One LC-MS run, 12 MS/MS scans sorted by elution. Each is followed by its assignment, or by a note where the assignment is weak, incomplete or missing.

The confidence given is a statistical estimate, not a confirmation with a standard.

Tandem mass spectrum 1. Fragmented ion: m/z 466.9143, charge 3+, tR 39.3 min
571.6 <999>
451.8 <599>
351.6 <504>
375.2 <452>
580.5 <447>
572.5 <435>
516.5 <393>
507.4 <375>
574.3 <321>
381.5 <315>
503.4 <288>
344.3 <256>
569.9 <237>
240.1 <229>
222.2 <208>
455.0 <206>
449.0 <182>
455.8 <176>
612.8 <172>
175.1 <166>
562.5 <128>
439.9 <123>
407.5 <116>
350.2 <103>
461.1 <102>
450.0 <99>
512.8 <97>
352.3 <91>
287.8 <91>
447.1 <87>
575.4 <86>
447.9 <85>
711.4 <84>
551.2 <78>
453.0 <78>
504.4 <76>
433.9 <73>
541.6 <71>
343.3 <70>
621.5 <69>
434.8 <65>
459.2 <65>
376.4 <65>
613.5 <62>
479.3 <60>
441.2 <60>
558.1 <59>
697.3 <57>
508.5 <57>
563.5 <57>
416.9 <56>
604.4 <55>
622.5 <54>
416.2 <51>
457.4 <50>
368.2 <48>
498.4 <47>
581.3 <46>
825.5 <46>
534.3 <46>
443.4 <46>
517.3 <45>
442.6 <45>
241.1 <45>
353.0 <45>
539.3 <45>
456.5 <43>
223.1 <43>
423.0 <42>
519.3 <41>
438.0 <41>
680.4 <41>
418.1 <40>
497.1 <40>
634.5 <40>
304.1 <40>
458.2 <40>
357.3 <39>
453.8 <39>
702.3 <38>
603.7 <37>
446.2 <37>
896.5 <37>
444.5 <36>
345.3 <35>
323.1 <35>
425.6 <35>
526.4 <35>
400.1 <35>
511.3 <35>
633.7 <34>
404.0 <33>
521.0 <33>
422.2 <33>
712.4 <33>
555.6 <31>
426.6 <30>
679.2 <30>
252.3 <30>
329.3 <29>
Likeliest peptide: unassigned
Observed mass: 1397.721 Da

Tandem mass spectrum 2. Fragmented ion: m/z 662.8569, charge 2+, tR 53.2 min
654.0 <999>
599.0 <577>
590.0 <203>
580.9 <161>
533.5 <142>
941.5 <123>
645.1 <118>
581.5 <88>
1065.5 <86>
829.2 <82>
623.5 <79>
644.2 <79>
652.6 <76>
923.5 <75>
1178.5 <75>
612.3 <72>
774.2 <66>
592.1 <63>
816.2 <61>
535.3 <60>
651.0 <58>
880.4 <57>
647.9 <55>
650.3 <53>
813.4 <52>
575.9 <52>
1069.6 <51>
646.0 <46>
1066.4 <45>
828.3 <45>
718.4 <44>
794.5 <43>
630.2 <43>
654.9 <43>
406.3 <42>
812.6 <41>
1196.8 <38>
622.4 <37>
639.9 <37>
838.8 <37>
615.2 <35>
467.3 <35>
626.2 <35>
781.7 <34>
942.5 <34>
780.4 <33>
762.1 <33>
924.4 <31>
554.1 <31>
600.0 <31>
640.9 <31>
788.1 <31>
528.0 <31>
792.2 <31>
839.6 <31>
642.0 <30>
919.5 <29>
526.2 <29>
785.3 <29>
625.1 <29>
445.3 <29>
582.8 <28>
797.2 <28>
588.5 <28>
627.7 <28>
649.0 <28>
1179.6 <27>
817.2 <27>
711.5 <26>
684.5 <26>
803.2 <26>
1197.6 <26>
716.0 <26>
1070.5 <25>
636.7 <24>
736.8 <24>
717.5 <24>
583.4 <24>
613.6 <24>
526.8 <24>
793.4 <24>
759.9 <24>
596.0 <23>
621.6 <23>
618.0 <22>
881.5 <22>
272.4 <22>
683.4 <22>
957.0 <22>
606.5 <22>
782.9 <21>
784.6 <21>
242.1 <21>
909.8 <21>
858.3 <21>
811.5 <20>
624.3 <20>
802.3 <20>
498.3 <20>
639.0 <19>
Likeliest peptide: none found
Observed mass: 1323.699 Da

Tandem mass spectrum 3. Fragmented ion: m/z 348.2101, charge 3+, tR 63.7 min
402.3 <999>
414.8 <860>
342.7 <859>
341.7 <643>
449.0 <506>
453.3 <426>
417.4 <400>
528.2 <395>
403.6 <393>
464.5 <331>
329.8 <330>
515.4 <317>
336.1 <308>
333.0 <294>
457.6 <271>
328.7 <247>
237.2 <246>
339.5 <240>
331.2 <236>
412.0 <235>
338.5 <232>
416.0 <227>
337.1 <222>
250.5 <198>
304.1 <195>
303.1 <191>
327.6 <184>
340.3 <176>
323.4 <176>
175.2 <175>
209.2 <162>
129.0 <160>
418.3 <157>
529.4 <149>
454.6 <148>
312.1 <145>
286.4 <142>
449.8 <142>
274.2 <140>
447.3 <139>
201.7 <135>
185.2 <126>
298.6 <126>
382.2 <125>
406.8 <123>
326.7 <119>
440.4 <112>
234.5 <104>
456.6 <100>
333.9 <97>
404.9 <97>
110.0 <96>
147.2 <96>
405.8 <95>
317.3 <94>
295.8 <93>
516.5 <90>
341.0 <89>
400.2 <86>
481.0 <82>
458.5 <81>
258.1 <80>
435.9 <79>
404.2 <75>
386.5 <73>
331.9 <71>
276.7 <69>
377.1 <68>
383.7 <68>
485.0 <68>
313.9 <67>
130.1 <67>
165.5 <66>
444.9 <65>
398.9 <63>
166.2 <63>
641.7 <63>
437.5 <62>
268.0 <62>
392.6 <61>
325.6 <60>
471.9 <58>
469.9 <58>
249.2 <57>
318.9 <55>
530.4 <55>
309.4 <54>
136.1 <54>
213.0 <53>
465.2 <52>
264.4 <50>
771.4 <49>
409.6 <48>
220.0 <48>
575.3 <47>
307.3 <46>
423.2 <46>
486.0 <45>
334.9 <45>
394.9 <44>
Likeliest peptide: HVYQIVRK (0.95)
Observed mass: 1041.608 Da | Order not shown by the fragments: V6-R7
What each peak is:
| m/z | ion |
|---|---|
| 147.2 | y1 |
| 402.3 | y3 |
| 515.4 | y4 |
| 403.6 | y6^2+ |
| 453.3 | y7^2+ |
| 237.2 | b2 |
| 400.2 | b3 |
| 528.2 | b4 |
| 449.0 | b7^2+ |
| 382.2 | b3-H2O |
| 209.2 | a2 |
| 136.1 | immonium Y |
| 516.5 | y4 13C |
| 529.4 | b4 13C |

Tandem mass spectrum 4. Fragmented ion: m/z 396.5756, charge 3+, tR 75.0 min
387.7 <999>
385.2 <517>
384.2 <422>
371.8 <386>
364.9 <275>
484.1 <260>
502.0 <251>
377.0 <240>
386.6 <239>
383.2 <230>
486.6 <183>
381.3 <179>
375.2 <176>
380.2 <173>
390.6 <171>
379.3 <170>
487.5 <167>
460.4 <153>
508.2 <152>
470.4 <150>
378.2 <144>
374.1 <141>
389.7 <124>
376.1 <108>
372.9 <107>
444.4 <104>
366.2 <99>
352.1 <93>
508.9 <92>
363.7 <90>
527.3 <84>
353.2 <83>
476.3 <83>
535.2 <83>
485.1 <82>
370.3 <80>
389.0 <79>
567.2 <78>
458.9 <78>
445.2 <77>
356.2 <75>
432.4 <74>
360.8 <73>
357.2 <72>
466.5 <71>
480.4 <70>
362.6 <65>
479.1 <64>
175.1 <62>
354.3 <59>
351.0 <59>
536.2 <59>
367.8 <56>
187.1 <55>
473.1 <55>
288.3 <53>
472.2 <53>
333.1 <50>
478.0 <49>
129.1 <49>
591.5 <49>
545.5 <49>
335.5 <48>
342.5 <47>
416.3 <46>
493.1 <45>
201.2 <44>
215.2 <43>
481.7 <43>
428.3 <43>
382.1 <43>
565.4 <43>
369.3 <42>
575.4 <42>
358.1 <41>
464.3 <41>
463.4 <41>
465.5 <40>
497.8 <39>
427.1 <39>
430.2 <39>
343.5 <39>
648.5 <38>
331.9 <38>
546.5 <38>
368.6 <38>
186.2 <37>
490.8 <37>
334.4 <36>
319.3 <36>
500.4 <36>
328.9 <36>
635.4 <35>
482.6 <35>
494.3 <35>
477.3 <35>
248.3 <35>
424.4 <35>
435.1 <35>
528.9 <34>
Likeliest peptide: GKGKIEVTISR (0.80) or other (0.20)
Observed mass: 1186.705 Da
What each peak is:
| m/z | ion |
|---|---|
| 175.1 | y1 |
| 375.2 | y3 |
| 476.3 | y4 |
| 575.4 | y5 |
| 502.0 | y9^2+ |
| 477.3 | y4 13C |

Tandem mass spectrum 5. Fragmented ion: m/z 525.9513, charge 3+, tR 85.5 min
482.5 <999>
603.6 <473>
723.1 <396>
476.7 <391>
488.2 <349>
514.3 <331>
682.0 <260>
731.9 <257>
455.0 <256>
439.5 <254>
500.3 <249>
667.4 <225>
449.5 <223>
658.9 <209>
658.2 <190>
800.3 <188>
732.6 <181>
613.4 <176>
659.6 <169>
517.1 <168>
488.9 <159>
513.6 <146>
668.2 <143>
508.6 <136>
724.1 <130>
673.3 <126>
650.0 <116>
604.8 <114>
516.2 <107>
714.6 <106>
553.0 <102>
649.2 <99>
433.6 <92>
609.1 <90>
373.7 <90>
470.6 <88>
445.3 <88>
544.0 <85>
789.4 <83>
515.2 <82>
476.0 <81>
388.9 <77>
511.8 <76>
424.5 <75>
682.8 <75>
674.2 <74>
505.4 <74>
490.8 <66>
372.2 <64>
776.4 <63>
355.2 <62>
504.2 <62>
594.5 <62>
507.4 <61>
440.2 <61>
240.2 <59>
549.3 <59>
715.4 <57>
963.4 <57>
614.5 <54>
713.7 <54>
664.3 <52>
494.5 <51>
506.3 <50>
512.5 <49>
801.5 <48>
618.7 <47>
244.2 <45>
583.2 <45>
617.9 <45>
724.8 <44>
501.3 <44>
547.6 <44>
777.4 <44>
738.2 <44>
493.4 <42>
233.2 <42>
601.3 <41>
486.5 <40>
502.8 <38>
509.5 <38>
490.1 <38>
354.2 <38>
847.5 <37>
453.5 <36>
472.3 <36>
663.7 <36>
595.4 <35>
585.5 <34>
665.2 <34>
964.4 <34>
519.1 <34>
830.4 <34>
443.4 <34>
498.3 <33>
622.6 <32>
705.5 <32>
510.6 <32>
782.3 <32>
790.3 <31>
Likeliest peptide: [Acetyl]-AEQTEKAYLKQPK (0.99)
Observed mass: 1574.832 Da | Order not shown by the fragments: E2-Q3, P12-K13
What each peak is:
| m/z | ion |
|---|---|
| 244.2 | y2 |
| 372.2 | y3 |
| 500.3 | y4 |
| 613.4 | y5 |
| 776.4 | y6 |
| 847.5 | y7 |
| 488.2 | y8^2+ |
| 553.0 | y9^2+ |
| 603.6 | y10^2+ |
| 731.9 | y12^2+ |
| 472.3 | b4 |
| 601.3 | b5 |
| 800.3 | b7 |
| 963.4 | b8 |
| 482.5 | b8^2+ |
| 723.1 | y12-H2O^2+ |
| 501.3 | y4 13C |
| 614.5 | y5 13C |
| 801.5 | b7 13C |
| 964.4 | b8 13C |

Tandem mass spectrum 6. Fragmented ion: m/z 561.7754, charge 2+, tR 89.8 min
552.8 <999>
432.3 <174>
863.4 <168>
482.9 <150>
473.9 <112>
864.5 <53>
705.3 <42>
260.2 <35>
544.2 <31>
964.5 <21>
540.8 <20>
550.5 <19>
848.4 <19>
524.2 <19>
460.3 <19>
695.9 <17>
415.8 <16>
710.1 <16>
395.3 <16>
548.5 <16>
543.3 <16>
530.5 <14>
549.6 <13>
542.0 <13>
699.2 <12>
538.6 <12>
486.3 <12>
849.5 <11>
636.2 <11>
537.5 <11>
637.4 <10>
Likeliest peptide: SATPELEYGR (0.90)
Observed mass: 1121.536 Da | Order not shown by the fragments: S1-A2, P4-E5, E7-R10
What each peak is:
| m/z | ion |
|---|---|
| 524.2 | y4 |
| 863.4 | y7 |
| 432.3 | y7^2+ |
| 964.5 | y8 |
| 482.9 | y8^2+ |
| 260.2 | b3 |
| 486.3 | b5 |
| 473.9 | y8-H2O^2+ |
| 552.8 | precursor-H2O^2+ |
| 864.5 | y7 13C |

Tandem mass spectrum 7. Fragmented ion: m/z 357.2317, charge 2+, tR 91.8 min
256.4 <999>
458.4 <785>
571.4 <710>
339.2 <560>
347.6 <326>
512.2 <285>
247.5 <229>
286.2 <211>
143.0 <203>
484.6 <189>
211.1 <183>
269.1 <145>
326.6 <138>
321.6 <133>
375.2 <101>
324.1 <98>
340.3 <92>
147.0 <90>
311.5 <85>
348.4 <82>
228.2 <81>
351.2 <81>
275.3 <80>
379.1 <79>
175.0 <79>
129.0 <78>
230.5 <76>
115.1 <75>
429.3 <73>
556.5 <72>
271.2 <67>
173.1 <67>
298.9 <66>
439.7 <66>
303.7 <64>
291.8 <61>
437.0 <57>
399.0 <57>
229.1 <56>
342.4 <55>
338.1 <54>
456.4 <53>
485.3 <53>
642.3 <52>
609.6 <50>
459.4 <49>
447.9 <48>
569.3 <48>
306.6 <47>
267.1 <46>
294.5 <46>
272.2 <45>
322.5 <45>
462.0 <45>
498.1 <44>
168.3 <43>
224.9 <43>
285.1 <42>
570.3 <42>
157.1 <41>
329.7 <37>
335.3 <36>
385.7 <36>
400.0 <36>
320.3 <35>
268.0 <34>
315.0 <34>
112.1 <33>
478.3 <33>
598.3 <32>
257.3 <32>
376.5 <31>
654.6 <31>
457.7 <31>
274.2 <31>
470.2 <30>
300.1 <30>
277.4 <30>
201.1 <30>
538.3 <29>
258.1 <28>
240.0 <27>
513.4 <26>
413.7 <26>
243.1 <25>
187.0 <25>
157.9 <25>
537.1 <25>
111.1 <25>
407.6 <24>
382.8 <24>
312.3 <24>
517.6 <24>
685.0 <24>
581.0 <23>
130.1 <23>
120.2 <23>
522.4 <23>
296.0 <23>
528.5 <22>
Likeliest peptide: no confident match
Observed mass: 712.449 Da

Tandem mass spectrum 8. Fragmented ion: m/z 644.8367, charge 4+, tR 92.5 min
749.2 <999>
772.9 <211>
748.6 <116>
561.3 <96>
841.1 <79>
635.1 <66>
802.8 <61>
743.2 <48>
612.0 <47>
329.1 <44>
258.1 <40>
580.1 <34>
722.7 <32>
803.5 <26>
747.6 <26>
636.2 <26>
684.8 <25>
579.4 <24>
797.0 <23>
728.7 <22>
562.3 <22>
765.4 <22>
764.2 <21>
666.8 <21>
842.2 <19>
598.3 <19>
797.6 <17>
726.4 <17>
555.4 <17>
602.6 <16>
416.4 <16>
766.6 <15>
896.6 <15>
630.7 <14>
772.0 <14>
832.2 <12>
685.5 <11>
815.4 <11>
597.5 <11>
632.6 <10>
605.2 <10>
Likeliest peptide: AVLKIGANEPSEHSIHENAYGLAR (0.90)
Observed mass: 2575.318 Da | Order not shown by the fragments: A1-E9, P10-S11, E12-A19, Y20-R24
What each peak is:
| m/z | ion |
|---|---|
| 579.4 | y5 |
| 749.2 | y13^2+ |
| 841.1 | y15^2+ |
| 561.3 | y5-H2O or y15^3+ |

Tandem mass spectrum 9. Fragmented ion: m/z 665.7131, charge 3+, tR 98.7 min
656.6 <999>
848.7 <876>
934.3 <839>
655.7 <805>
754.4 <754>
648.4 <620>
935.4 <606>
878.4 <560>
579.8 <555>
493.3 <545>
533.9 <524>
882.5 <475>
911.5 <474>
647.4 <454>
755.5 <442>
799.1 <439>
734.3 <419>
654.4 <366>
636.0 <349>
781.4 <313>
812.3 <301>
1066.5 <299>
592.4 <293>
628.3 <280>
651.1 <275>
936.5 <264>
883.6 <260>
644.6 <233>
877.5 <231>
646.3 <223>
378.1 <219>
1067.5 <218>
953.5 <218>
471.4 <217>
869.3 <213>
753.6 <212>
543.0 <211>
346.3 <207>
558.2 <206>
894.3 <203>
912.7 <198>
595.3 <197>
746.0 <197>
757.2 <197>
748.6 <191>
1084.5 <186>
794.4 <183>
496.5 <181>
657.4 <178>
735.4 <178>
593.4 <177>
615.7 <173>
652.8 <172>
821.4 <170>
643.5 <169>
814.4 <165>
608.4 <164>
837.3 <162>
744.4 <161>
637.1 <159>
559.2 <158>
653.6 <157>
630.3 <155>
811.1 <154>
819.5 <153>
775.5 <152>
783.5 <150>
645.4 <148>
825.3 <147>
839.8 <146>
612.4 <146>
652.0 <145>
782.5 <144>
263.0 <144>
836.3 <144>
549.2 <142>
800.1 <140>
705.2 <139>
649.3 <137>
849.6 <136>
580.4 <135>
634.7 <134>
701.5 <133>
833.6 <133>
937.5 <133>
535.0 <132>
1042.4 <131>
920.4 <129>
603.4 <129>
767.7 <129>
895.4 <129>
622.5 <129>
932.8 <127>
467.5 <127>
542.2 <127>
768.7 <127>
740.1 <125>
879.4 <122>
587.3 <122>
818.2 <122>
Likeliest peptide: KIQEIEAVMAGAPWPVKK (0.90)
Observed mass: 1994.117 Da | Order not shown by the fragments: Q3-I5, E6-A7, P13-W14, P15-K18
What each peak is:
| m/z | ion |
|---|---|
| 471.4 | y4 |
| 754.4 | y6 |
| 825.3 | y7 |
| 882.5 | y8 |
| 953.5 | y9 |
| 1084.5 | y10 |
| 592.4 | y11^2+ |
| 877.5 | y16^2+ |
| 934.3 | y17^2+ |
| 612.4 | b5 |
| 812.3 | b7 |
| 911.5 | b8 |
| 1042.4 | b9 |
| 794.4 | b7-H2O |
| 543.0 | y10^2+ or y15^3+ |
| 755.5 | y6 13C |
| 883.6 | y8 13C |
| 912.7 | b8 13C |

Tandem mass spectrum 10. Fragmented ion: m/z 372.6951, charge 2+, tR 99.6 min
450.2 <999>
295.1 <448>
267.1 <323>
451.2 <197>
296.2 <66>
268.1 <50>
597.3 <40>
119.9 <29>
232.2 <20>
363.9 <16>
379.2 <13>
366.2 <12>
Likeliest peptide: unidentified
Observed mass: 743.376 Da

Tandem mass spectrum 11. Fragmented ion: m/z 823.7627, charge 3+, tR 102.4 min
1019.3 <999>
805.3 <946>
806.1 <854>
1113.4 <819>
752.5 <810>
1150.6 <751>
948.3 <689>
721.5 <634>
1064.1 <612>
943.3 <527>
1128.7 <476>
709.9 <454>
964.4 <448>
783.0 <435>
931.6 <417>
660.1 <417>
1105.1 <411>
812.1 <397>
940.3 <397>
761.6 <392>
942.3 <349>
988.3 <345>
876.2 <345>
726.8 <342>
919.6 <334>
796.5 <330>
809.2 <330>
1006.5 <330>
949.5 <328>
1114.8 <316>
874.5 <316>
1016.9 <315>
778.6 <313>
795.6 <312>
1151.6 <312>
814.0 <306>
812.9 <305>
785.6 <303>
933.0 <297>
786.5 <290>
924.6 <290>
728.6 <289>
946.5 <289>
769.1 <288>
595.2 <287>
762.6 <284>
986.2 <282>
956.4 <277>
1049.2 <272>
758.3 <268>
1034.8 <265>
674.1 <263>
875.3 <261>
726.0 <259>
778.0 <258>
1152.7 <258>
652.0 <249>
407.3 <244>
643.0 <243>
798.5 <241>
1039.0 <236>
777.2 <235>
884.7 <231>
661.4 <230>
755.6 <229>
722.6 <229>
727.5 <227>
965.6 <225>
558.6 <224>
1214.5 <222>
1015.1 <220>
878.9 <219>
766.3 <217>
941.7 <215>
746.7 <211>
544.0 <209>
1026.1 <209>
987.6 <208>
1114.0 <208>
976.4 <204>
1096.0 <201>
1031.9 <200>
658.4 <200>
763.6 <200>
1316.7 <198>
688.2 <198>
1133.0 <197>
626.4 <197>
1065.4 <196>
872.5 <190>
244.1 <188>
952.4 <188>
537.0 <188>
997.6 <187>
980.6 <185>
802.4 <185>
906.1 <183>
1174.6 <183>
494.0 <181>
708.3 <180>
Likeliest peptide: LTKDEETFKNIMANLNLSYPK (0.98)
Observed mass: 2468.266 Da | Order not shown by the fragments: L1-K3, E6-F8, K9-I11, N14-L15, N16-L17, P20-K21
What each peak is:
| m/z | ion |
|---|---|
| 244.1 | y2 |
| 407.3 | y3 |
| 721.5 | y6 |
| 948.3 | y8 |
| 1019.3 | y9 |
| 1150.6 | y10 |
| 942.3 | y16^2+ |
| 1006.5 | y17^2+ |
| 1064.1 | y18^2+ |
| 709.9 | y18^3+ |
| 964.4 | b8 |
| 660.1 | b11^2+ |
| 726.0 | b12^2+ |
| 761.6 | b13^2+ |
| 988.3 | b17^2+ |
| 1031.9 | b18^2+ |
| 1113.4 | b19^2+ |
| 752.5 | y19^3+ or b13-H2O^2+ |
| 722.6 | y6 13C |
| 949.5 | y8 13C |
| 965.6 | b8 13C |
| 1151.6 | y10 13C |

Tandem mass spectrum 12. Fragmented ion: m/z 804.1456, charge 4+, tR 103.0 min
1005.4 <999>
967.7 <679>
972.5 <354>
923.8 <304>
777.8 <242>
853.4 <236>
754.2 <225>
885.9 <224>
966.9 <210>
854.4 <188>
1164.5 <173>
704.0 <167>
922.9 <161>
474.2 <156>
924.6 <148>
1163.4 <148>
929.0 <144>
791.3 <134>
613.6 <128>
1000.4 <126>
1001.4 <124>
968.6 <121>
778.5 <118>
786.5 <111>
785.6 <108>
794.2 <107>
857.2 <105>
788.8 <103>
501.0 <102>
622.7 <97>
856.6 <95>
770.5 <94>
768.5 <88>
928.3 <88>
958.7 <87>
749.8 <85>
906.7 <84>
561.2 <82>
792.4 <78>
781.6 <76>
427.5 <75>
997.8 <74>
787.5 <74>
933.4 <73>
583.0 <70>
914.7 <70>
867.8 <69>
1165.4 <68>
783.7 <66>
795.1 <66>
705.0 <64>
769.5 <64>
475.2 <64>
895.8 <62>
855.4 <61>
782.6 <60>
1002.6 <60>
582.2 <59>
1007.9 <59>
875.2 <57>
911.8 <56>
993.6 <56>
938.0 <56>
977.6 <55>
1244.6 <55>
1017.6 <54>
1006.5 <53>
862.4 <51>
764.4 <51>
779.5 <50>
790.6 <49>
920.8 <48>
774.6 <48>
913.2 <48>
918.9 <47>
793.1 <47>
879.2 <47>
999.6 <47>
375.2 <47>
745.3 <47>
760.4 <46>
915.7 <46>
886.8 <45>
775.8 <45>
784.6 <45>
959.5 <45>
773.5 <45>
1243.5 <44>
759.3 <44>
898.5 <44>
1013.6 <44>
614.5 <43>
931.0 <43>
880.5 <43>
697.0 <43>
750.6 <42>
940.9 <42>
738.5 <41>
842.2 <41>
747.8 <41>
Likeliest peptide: unknown
Observed mass: 3212.553 Da

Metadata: Taxon: Lathyrus oleraceus. The study compares root proteome responses of a highly symbiotically responsive pea genotype (k-8274) and a low-responsive genotype (k-3358) grown in non-sterile soil. Plants were left uninoculated, given mineral nitrogen, inoculated with rhizobia, or co-inoculated with rhizobia and arbuscular mycorrhizal fungi, and roots were harvested after four weeks. This deposit holds only a subset of runs (control and rhizobia plus AMF). Sample conditions: strain: k-8274 (cv. Vendevil, highly responsive); material: root; treatment: Rhizobium leguminosarum bv. viciae RCAM 1026 + arbuscular mycorrhizal fungi; time: 4 weeks growth; medium: non-sterile soil. Protease used: trypsin. Measured on LTQ Orbitrap (CID). Fragment tolerance: 0.5 m/z.